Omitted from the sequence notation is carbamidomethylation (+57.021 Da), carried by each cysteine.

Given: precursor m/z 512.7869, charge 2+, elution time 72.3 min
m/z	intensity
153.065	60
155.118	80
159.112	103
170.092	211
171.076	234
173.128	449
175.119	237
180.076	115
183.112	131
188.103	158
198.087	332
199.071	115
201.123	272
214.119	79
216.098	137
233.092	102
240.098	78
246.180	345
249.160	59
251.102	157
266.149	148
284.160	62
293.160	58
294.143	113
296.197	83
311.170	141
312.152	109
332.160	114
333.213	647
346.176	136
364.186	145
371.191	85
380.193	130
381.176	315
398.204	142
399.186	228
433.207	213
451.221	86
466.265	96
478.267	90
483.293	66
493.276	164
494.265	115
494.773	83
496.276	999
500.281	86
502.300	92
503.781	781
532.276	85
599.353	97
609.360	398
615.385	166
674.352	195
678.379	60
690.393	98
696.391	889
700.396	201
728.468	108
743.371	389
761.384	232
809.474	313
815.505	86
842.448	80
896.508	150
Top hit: QSLSIYSVK
Reliability: near certain
Other contenders: none in contention
Mods: none
Elemental formula: C46H77N11O15
Cleavages seen: 7 of 8
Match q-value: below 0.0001
From protein: Chaperonin, 33 kDa (hslO, Q5LWH7)
Measured neutral mass: 1023.559 Da
Order not fixed by the main ion series: V8-K9
Assigned peaks:
- 173.128: int(SL-CO)
- 183.112: int(SL-H2O)
- 188.103: a2+
- 198.087: b2-H2O+
- 199.071: b2-NH3+
- 201.123: int(SL)
- 216.098: b2+
- 233.092: int(YS-H2O)
- 246.180: y2+
- 251.102: int(YS)
- 311.170: b3-H2O+
- 312.152: b3-NH3+
- 333.213: y3+
- 346.176: int(SIY-H2O)
- 364.186: int(SIY)
- 398.204: b4-H2O+
- 399.186: b4-NH3+
- 451.221: int(SIYS)
- 478.267: y4-H2O+
- 496.276: y4+
- 503.781: precursor-H2O++
- 609.360: y5+
- 674.352: b6-H2O+
- 678.379: y6-H2O+
- 696.391: y6+
- 761.384: b7-H2O+
- 809.474: y7+
- 896.508: y8+

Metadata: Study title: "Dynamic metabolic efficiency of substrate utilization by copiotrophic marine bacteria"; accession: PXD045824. Species listed for the study: Alteromonas macleodii and Ruegeria pomeroyi DSS-3. Proteins were subjected to digestion with trypsin. Measured on Orbitrap Fusion.